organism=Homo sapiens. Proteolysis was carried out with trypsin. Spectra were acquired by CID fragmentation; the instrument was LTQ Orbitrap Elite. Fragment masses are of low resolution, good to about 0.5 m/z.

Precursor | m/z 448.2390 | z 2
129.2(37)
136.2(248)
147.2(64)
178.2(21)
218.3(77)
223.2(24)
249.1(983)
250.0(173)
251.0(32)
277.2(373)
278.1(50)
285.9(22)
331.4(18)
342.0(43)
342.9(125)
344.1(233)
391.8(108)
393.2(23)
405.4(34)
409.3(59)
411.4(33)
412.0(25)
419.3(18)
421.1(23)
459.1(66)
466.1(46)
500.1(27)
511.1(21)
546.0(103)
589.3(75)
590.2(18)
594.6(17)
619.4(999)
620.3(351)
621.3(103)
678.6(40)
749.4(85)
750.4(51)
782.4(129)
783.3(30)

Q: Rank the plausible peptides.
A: LYC[+57.0215]QIAK [high]

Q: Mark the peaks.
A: {"y1-H2O": 129.2, "Imm-Y": 136.2, "y1": 147.2, "y2": 218.3, "a2": 249.1, "b2": 277.2, "y6^2": 391.8, "a3": 409.3, "y5": 619.4, "y5 iso1": 620.3, "b6": 749.4, "b6 iso1": 750.4, "y6": 782.4, "y6 iso1": 783.3}

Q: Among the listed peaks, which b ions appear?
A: b2 and b6.

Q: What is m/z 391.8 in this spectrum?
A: The ion y6^2 accounts for m/z 391.8: the last 6 residues (YCQIAK), charge 2+.

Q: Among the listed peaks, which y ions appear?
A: y1, y2, y5 and y6.